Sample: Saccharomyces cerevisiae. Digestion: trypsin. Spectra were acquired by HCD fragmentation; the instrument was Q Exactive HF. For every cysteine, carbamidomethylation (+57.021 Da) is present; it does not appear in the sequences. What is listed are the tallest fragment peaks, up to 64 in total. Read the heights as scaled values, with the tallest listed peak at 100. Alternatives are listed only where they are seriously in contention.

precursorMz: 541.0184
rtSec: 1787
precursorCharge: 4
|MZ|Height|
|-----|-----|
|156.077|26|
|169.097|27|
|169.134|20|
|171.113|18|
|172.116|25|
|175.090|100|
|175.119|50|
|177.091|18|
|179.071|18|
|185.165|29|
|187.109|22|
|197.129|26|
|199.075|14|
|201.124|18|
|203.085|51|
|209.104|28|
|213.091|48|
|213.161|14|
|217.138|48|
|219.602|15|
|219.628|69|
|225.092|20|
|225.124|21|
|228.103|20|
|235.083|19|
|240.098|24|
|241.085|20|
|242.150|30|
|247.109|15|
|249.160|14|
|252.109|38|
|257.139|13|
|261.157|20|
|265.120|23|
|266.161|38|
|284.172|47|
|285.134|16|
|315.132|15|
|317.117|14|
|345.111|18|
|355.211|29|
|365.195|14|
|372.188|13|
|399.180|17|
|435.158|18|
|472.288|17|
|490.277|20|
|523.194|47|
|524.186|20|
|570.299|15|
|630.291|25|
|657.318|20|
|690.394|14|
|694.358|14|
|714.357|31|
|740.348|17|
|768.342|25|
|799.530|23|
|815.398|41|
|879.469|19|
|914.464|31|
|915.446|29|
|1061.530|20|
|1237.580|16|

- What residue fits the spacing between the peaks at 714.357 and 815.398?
  The gap amounts to 101.041; the matching residue is threonine (T) at residue mass 101.048.

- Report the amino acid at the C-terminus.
  Lysine [K].

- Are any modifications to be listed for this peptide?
  No, nothing to report.

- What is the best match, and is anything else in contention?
  AMLQEYINHFVTGSSQAHK
Certainty: very high, 99%
Other possibilities: -

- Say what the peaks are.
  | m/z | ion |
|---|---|
| 175.090 | a2 |
| 203.085 | b2 |
| 266.161 | y2-H2O |
| 284.172 | y2 |
| 355.211 | y3 |
| 365.195 | internal INH |
| 399.180 | internal NHF |
| 570.299 | y5 |
| 657.318 | y6 |
| 714.357 | y7 |
| 815.398 | y8 |
| 914.464 | y9 |
| 1061.530 | y10 |